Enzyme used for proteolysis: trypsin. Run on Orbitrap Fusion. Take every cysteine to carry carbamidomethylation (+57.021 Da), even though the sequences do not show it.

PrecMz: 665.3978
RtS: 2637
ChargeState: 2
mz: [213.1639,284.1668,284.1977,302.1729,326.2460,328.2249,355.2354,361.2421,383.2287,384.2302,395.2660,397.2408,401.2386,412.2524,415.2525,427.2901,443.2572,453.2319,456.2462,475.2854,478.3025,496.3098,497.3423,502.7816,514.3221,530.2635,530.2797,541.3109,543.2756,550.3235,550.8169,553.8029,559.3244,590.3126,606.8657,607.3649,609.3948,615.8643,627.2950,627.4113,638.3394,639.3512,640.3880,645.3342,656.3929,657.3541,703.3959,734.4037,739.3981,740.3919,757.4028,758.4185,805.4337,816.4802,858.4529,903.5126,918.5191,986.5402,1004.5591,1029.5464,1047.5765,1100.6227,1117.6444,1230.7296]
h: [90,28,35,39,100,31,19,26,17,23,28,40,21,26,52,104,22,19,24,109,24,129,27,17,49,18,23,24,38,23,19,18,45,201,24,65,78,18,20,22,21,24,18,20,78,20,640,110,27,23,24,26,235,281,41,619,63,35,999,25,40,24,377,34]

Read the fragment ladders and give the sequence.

For precursor m/z 665.3978 and charge 2+: neutral mass 1328.781 Da.

For the y series, read from the C-terminus and start from water plus a proton (19.018):
y(n) 361.2421: +342.2243 = an open gap
y(n) 475.2854: +114.0433 = N
y(n) 590.3126: +115.0272 = D
y(n) 703.3959: +113.0833 = L/I
y(n) 816.4802: +113.0843 = L/I
y(n) 903.5126: +87.0324 = S
y(n) 1004.5591: +101.0465 = T
y(n) 1117.6444: +113.0853 = L/I
y(n) 1230.7296: +113.0852 = L/I
MH+ minus the last y ion: 99.06 = V

b series from the N-terminal end, starting value H+ (1.007):
b(n) 326.2460: +325.2387 = an open gap
b(n) 427.2901: +101.0441 = T
b(n) 514.3221: +87.0320 = S
b(n) 627.4113: +113.0892 = L/I

Partial sequence: VLLTSLLDN[342.2243]. Read L as L or I.

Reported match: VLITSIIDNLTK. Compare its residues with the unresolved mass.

LTK weighs 342.227, for the gap of 342.2243.
The whole peptide comes to 1328.792 Da, against 1328.781 measured.

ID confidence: 99%
Annotation: 361.2421 is y3, 475.2854 is y4, 590.3126 is y5, 703.3959 is y6, 816.4802 is y7, 903.5126 is y8, 1004.5591 is y9, 502.7816 is y9^2, 1117.6444 is y10, 559.3244 is y10^2, 1230.7296 is y11, 615.8643 is y11^2, 326.2460 is b3, 427.2901 is b4, 514.3221 is b5, 627.4113 is b6, 443.2572 is y8-18^2, 986.5402 is y9-18, 1100.6227 is y10-17, 550.3235 is y10-18^2, 550.8169 is y10-17^2, 606.8657 is y11-18^2, 496.3098 is b5-18, 609.3948 is b6-18, 656.3929 is parent-18^2, 302.1729 is ITS internal, 328.2249 is LIT internal, 415.2525 is LITS internal, 456.2462 is IIDN internal
Apparently also in the isolation window: GIIQIAPLAFMR (2+), giving 284.1977 is b3, 412.2524 is b4, 734.4037 is y6, 805.4337 is y7, 918.5191 is y8